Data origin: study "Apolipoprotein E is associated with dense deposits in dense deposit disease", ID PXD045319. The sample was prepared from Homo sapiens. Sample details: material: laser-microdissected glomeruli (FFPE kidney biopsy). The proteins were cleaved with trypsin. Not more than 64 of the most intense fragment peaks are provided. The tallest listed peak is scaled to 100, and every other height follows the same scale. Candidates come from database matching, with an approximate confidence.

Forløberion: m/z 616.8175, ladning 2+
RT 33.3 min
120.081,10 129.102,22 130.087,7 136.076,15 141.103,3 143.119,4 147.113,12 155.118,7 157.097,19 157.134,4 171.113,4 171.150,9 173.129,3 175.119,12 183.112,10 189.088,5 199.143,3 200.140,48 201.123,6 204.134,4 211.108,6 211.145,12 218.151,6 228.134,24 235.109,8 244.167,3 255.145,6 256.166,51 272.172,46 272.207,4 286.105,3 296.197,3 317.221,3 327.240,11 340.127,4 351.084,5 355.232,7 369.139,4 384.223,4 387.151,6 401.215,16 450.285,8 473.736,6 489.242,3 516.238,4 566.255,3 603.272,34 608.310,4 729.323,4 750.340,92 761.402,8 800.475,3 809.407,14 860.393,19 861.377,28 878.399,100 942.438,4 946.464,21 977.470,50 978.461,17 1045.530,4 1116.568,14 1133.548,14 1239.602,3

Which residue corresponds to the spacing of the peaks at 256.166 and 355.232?
The residue matching the gap of 99.066 is valine (V), residue mass 99.068.

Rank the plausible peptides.
* VGVVQFSDEPR, 0.99

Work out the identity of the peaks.
120.081 = imm F; 129.102 = a2; 157.097 = b2; 171.150 = internal VV-CO; 175.119 = y1; 199.143 = internal VV; 200.140 = internal VQ-CO; 228.134 = internal VQ; 235.109 = internal FS; 255.145 = y2-NH3; 256.166 = b3; 272.172 = y2; 327.240 = a4; 355.232 = b4; 384.223 = internal GVVQ; 401.215 = y3; 489.242 = y8^2+; 516.238 = y4; 603.272 = y5; 608.310 = parent-NH3^2+; 750.340 = y6; 860.393 = y7-H2O; 861.377 = y7-NH3; 878.399 = y7; 977.470 = y8; 1133.548 = y10